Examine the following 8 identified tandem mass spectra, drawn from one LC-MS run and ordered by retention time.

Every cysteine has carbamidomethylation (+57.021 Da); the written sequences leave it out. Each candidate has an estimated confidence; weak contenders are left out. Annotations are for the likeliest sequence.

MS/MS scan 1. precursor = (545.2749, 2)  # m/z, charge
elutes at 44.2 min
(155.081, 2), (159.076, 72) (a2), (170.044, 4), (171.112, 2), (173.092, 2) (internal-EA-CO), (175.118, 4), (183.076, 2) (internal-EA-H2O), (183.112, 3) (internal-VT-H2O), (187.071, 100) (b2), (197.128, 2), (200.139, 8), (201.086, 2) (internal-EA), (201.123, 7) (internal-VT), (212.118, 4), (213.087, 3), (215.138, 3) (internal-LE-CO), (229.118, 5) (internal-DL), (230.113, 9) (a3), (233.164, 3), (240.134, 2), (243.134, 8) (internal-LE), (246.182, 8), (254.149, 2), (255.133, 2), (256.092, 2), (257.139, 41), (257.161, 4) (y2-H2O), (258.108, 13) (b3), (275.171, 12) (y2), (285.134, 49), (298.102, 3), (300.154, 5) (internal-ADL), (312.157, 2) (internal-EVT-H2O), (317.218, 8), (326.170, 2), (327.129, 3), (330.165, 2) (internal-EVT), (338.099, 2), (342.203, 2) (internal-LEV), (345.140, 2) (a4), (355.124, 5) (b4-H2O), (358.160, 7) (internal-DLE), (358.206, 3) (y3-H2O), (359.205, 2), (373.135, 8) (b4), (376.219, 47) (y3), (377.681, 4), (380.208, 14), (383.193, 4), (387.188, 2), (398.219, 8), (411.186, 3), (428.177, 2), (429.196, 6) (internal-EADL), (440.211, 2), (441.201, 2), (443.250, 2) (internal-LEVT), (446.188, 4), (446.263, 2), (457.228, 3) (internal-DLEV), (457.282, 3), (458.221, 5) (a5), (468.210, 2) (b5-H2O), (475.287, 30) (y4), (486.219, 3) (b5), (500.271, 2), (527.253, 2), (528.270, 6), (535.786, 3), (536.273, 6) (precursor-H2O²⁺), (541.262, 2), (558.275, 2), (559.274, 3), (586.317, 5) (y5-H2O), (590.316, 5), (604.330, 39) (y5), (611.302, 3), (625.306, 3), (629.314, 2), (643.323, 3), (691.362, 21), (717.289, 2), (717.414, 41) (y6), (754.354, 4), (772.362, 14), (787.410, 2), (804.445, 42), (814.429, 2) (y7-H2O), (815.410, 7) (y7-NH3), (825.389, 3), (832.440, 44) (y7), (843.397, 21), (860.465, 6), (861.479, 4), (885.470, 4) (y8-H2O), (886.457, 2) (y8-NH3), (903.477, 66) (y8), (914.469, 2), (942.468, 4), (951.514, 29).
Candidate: GEADLEVTQK
Certainty: 99%
Monoisotopic mass: 1088.5350 Da
Protein match: Valine--tRNA ligase (valS, O67411)
Neutral mass: 1088.535 Da
Probable second peptide in the scan: HFITGSEAVK/2 at m/z 544.79, with y2 246.18, b2 285.13, y3 317.22, b3 398.22, y4 446.26, y6 590.32, b6 643.32, y7 691.36, b7 772.36, y8 804.45, b8 843.40, b9 942.47, y9 951.51

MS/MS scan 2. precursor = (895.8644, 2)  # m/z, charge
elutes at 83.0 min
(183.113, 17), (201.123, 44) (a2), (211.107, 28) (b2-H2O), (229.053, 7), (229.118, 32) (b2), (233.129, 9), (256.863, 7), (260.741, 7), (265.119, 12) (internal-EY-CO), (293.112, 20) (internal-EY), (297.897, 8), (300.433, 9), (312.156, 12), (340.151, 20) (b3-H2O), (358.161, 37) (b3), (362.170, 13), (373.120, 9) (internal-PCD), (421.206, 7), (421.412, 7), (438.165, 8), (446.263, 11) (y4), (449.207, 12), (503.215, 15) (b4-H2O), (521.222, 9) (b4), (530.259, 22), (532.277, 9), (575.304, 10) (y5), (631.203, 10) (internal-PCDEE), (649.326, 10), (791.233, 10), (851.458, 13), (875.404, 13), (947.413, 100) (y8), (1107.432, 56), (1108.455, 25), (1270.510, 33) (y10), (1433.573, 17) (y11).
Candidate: EVEYYCPCDEEVAK
Certainty: 99%
Monoisotopic mass: 1789.7175 Da
Protein match: 33 kDa chaperonin (hslO, O67810)
Neutral mass: 1789.714 Da

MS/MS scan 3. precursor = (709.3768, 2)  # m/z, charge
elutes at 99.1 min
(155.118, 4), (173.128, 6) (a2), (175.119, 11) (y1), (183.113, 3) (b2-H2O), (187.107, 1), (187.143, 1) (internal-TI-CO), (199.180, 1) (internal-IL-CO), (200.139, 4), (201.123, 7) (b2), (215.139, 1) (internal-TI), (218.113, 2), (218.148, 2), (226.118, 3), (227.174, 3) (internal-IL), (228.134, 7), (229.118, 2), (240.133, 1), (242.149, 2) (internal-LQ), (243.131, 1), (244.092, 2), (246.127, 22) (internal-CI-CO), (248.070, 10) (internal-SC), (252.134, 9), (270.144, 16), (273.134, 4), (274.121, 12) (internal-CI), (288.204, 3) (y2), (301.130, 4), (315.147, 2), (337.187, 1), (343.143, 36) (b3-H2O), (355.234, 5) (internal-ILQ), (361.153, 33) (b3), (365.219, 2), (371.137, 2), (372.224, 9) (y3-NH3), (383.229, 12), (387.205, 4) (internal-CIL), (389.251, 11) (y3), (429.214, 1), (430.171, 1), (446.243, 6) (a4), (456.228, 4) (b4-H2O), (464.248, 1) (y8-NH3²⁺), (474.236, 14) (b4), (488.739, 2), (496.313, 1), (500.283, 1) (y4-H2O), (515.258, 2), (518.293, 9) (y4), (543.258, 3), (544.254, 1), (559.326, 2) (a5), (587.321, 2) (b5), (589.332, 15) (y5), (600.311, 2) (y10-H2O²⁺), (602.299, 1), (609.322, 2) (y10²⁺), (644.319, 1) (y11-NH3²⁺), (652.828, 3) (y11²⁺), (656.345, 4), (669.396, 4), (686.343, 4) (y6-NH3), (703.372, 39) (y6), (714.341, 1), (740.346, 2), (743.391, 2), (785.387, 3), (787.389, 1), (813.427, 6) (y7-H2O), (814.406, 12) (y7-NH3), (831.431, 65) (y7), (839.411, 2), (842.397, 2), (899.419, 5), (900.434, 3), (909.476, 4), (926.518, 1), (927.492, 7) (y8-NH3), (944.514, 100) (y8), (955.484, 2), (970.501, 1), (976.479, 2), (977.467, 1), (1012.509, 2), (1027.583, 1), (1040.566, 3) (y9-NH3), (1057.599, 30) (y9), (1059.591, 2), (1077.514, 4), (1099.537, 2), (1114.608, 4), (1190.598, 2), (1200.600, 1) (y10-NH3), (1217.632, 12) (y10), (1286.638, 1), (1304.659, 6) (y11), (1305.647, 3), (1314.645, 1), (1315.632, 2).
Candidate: LSCILQNAETIR
Certainty: 99%
Monoisotopic mass: 1416.7395 Da
Protein match: 3-dehydroquinate synthase homolog (aq_1922, O67751)
Neutral mass: 1416.739 Da

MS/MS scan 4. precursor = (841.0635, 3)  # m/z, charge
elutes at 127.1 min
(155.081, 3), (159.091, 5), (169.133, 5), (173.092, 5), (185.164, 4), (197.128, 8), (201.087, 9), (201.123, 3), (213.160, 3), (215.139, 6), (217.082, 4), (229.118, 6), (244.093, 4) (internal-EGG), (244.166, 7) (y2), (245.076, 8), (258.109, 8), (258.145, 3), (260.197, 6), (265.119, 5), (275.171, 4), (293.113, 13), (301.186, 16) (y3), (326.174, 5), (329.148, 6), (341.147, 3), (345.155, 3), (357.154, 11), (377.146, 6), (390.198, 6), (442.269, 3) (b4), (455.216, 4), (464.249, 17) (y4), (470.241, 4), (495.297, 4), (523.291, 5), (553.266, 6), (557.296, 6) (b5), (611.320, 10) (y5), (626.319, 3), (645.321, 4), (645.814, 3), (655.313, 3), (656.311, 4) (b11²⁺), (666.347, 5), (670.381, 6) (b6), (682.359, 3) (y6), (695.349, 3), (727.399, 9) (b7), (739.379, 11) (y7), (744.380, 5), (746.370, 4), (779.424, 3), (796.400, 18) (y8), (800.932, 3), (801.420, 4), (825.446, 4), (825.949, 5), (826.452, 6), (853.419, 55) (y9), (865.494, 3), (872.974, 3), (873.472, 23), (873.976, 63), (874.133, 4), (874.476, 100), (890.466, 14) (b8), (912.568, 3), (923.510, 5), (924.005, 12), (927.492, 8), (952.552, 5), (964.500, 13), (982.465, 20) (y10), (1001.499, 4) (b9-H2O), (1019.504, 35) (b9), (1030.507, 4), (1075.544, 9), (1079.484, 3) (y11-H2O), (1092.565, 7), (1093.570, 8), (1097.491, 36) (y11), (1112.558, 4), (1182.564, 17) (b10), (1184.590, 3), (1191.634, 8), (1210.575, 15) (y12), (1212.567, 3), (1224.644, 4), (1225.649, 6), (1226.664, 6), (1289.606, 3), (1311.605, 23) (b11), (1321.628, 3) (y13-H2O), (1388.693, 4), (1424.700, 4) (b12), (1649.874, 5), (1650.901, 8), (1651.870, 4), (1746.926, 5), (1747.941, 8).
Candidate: KAIEDLGYEYEIDEGGGAFYGPK
Certainty: 99%
Monoisotopic mass: 2520.1697 Da
Protein match: Threonine--tRNA ligase (thrS, O67583)
Neutral mass: 2520.169 Da

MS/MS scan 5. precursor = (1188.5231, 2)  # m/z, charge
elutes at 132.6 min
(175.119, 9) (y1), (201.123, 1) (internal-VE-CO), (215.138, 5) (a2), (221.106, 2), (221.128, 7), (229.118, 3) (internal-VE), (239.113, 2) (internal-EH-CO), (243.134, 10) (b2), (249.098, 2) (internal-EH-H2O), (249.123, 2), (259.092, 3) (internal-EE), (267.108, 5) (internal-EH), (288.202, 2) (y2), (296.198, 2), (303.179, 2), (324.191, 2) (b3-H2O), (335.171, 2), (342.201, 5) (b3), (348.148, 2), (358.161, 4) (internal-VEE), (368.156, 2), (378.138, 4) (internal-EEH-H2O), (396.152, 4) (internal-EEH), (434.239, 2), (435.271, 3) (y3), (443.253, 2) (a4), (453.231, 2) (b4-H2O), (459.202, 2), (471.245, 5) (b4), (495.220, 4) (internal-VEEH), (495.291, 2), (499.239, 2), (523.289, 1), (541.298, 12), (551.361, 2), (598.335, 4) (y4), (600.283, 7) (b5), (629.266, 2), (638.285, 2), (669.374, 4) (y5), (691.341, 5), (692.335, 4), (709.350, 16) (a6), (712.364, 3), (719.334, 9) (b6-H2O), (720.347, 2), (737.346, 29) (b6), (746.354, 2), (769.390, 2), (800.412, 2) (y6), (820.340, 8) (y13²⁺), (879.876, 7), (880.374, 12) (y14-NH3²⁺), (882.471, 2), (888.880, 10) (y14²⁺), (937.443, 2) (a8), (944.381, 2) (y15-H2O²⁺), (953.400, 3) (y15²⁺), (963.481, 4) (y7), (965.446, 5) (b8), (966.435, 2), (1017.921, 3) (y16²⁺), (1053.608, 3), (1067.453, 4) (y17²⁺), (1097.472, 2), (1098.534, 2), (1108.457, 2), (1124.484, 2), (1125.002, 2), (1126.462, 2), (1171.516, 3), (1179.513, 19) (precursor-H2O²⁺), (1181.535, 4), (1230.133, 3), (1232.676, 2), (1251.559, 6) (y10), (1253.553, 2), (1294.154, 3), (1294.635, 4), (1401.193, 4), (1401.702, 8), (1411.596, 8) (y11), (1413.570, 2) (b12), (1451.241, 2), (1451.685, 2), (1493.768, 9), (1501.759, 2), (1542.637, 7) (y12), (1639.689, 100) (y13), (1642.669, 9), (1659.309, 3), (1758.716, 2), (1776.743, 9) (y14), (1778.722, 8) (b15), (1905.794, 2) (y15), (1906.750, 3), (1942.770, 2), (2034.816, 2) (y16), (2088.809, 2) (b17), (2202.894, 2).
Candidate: ELVEEHPMCAGCYMAYFIR
Certainty: 99%
Monoisotopic mass: 2375.0207 Da
Protein match: Ferredoxin oxidoreductase beta subunit (forB2, O67230)
Neutral mass: 2375.032 Da

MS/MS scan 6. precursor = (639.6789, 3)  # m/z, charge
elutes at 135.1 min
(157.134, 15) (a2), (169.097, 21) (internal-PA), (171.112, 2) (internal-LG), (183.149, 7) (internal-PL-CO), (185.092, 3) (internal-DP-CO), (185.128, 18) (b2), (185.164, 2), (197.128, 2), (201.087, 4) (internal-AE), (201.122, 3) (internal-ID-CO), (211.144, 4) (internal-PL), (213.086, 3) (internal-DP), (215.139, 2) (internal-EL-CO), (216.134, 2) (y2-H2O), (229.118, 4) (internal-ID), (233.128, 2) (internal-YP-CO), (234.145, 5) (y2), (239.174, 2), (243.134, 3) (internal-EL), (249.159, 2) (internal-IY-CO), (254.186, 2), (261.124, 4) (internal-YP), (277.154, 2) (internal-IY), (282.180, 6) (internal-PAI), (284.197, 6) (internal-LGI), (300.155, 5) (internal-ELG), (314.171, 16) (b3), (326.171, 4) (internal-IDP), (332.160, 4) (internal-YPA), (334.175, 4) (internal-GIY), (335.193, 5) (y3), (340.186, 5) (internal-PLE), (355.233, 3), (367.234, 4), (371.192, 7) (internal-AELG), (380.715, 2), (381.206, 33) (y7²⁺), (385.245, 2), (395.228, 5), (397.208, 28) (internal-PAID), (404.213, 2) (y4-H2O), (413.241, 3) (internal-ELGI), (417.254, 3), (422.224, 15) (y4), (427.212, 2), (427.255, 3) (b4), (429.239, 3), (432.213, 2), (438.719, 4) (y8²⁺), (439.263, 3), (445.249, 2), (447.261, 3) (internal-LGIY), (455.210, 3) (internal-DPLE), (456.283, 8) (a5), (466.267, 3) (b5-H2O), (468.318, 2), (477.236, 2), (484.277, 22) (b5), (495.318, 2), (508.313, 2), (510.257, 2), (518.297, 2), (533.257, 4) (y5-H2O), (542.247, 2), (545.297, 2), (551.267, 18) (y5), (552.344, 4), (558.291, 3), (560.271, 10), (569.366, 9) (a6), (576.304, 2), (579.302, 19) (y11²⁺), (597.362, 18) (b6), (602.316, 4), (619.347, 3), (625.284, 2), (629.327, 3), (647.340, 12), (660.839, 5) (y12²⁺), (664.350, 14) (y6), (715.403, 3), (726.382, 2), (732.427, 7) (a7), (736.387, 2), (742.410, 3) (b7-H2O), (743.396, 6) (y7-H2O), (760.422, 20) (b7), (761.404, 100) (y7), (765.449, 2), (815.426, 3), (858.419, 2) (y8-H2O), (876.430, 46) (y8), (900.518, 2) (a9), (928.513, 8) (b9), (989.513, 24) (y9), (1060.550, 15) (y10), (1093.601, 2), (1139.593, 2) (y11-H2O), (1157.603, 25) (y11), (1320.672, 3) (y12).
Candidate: LAELGIYPAIDPLESTSK
Certainty: 99%
Monoisotopic mass: 1916.0143 Da
Protein match: ATP synthase subunit beta (atpD, O67828)
Neutral mass: 1916.015 Da

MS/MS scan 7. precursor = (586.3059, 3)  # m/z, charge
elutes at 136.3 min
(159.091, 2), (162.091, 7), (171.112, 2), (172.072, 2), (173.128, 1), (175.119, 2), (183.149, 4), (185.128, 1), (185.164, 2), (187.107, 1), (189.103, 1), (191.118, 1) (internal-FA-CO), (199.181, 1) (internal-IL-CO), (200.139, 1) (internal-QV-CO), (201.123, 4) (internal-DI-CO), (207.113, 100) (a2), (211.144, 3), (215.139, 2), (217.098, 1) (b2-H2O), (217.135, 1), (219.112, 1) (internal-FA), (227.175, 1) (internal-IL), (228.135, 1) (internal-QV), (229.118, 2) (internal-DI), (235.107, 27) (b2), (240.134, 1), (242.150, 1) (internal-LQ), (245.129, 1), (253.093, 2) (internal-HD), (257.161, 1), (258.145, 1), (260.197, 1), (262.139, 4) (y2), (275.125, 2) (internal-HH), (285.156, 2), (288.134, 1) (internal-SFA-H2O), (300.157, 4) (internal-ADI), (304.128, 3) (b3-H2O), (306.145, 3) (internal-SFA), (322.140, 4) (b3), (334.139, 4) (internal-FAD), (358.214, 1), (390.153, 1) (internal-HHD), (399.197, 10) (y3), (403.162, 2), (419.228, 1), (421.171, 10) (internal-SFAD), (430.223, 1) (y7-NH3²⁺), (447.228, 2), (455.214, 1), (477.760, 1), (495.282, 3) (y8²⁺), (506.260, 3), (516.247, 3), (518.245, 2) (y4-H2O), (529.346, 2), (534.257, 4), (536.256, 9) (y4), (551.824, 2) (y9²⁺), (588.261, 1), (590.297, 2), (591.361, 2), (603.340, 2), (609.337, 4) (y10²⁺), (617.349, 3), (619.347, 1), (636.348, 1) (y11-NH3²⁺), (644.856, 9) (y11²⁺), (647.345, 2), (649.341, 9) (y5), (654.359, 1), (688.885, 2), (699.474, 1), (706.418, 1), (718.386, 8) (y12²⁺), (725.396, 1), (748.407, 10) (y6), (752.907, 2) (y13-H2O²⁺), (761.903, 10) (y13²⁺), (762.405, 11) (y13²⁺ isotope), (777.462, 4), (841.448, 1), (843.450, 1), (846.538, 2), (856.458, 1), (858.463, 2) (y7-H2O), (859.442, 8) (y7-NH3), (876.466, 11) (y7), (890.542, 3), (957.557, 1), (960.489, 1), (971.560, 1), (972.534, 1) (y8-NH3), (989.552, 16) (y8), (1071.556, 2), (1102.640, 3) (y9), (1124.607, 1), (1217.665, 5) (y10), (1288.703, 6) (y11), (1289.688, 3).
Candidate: SFSFADILQVLHHDK
Certainty: 99%
Monoisotopic mass: 1755.8944 Da
Protein match: Uncharacterized protein aq_1845 (aq_1845, O67699)
Neutral mass: 1755.896 Da

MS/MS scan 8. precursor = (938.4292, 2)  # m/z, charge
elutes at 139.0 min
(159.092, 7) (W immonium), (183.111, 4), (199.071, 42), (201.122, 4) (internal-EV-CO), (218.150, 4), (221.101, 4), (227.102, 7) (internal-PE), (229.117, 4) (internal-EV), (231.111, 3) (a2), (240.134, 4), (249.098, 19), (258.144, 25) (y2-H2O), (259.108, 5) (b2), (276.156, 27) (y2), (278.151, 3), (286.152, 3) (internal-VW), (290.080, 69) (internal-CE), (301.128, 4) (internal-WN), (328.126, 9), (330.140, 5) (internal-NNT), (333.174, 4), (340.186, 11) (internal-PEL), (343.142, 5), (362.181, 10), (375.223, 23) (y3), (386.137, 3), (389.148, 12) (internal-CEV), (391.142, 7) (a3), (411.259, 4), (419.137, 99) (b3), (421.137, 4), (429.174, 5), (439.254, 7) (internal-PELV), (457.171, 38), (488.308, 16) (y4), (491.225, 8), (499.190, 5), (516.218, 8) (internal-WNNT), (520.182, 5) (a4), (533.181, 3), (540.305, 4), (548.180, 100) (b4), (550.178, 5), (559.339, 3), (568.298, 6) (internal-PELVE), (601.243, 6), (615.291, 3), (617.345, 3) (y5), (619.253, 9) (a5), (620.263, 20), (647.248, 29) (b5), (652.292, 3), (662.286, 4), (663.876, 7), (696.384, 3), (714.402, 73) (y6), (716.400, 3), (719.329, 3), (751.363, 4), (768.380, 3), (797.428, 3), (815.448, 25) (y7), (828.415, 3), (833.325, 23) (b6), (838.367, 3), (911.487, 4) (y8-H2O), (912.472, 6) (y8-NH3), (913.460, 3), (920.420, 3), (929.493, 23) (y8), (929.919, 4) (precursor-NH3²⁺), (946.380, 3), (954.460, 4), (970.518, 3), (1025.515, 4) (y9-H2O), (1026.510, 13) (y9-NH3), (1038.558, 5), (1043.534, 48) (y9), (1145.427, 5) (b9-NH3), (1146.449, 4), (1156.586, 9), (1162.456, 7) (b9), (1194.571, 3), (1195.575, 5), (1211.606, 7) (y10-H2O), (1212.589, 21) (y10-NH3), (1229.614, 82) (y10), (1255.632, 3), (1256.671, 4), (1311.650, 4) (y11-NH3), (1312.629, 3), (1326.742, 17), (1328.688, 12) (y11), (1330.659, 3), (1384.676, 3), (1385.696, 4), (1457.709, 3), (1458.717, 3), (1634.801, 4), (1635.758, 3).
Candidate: (-17.03)-QFCEVWNNTPELVEK
Certainty: 99%
Monoisotopic mass: 1874.8509 Da
Protein match: SCP2 domain-containing protein (aq_026, O66445)
Neutral mass: 1874.844 Da

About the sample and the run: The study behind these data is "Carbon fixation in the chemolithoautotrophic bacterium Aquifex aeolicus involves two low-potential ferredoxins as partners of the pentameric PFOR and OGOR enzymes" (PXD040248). Derived from Aquifex aeolicus. Conditions of this sample: strain: VF5; material: cells; medium: SME mineral medium with thiosulfate under H2/CO2; time: late exponential phase; extract: total protein extract (5% SDS), S-Trap digestion. The sample was digested using trypsin. The instrument in this experiment was Q Exactive; ions were fragmented by HCD.